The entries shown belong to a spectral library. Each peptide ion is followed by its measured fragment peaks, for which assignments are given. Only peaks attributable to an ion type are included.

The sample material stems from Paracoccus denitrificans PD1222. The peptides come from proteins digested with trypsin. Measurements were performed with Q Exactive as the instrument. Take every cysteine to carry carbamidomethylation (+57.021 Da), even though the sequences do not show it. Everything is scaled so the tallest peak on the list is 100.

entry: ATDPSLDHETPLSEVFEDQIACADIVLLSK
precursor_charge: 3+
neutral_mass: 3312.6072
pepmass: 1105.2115
masses: [234.145,277.119,347.229,392.147,460.314,559.383,747.339,787.487,858.531,1018.564,1067.455,1089.596,1202.695,1277.604,1445.766,1446.758,1493.676,1574.798,1592.738,1721.884]
heights: [36.6,15.4,22.4,11.4,24.7,19.1,17.6,12.6,17.4,36.4,32.8,100.0,22.6,14.3,14.9,20.6,16.1,13.1,30.1,13.3]
label: ["y2","int. FE","y3","int. FED","y4","y5","b14^2+","y7","y8","y9","b10","y10","y11","b12","y13","y13 M+1","b14","y14","b15","y15"]
Estimated confidence: 99%

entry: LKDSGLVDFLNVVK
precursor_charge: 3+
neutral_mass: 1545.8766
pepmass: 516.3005
masses: [120.081,129.102,130.087,147.113,171.113,214.119,228.134,235.108,242.186,246.182,263.102,373.174,459.297,490.232,501.264,572.374,614.353,719.444,828.451,834.474]
heights: [100.0,49.2,15.5,27.9,6.3,12.5,15.4,22.5,7.1,19.3,16.9,17.4,23.8,15.1,22.1,31.8,46.1,29.8,15.3,50.1]
label: ["F immonium","y1-H2O","y1-NH3","y1","int. GL","int. NV","int. LN","int. DF-CO","b2","y2","int. DF","int. DSGL","y4","int. DFLN","b5","y5","b6","y6","b8","y7"]
Estimated confidence: 99%

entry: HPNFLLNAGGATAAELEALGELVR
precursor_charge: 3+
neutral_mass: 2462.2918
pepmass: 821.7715
masses: [173.093,175.120,233.165,235.119,243.134,261.160,274.188,387.271,482.756,511.265,516.317,573.337,588.301,623.821,686.420,722.402,757.458,836.444,886.499,907.482,999.582,1092.560,1128.632,1199.658,1270.708]
heights: [14.8,39.7,14.2,8.6,9.4,19.6,16.8,8.8,7.6,14.2,27.8,100.0,34.5,29.8,41.3,13.3,55.5,8.2,58.3,19.8,34.8,20.3,31.9,33.4,16.4]
label: ["int. AT","y1","int. FL-CO","b2","int. EL","int. FL","y2","y3","b9^2+","b10^2+","y4","y5","b12-H2O^2+","b13-H2O^2+","y6","b6","y7","b7","y8","b8","y9","b11","y10","y11","y12"]
Estimated confidence: 99%

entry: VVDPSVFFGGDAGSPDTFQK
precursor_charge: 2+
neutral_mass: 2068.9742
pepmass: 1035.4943
masses: [167.082,171.150,185.092,199.144,257.162,258.143,266.150,275.172,282.109,284.161,300.119,314.171,399.188,422.240,480.247,498.257,523.289,579.315,597.325,735.369,744.399,822.404,878.909,879.417,950.460,1065.492,1122.506,1179.529,1326.597,1473.668,1572.738,1756.821]
heights: [20.3,30.3,31.7,19.0,11.5,15.9,52.6,19.1,44.4,43.6,22.5,31.7,14.1,14.4,27.0,24.2,37.2,28.9,32.5,83.8,17.2,21.9,13.3,60.3,43.7,12.9,27.7,100.0,86.4,90.9,13.5,12.4]
label: ["int. PS-H2O","a2","int. PS","b2","y2-H2O","y2-NH3","int. PSV-H2O","y2","int. DPS-H2O","int. PSV","int. DPS","b3","int. VDPS","y3","b5-H2O","b5","y4","b6-H2O","b6","y6","b7","y7","y17^2+","y8","y9","y10","y11","y12","y13","y14","y15","y17"]
Estimated confidence: 99%

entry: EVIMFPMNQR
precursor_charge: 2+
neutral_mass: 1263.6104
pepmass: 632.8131
masses: [102.055,104.053,120.081,175.119,185.165,201.124,211.108,213.160,217.137,229.118,245.132,323.161,324.192,342.202,396.695,455.234,548.263,628.288,645.314,792.382,923.423,1036.507]
heights: [3.7,12.0,8.8,9.6,7.2,54.2,10.1,4.2,14.3,63.0,16.4,12.8,23.2,29.1,6.4,3.6,4.7,6.5,100.0,50.3,41.7,19.1]
label: ["a1","M immonium","F immonium","y1","int. VI-CO","a2","b2-H2O","int. VI","int. IM-CO","b2","int. IM","y5^2+","b3-H2O","b3","y6^2+","b4-H2O","y4","y5-NH3","y5","y6","y7","y8"]
Estimated confidence: 99%